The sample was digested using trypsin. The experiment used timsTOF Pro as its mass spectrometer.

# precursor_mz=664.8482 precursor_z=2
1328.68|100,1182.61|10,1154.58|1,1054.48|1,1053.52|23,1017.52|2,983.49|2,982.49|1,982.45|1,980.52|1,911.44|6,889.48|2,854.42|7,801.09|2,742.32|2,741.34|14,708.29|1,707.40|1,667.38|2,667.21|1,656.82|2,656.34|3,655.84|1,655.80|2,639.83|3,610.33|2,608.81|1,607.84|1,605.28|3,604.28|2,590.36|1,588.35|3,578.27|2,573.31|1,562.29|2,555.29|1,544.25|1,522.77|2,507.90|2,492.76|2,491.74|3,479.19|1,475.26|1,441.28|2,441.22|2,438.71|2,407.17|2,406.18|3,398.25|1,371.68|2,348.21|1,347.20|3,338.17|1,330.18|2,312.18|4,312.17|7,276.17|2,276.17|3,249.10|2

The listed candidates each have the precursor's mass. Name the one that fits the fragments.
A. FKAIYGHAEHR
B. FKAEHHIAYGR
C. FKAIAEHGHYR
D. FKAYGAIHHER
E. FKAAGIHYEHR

(E)

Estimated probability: 99%
Ions assigned:
276.17,b2
312.18,y2
330.18,b3-17
441.22,y3
475.26,b5
491.74,y8^2
588.35,b6
604.28,y4
655.84,prec-18^2
656.34,prec-17^2
707.40,b7-18
741.34,y5
854.42,y6
911.44,y7
982.49,y8
1017.52,b9
1053.52,y9
1154.58,b10
1328.68,prec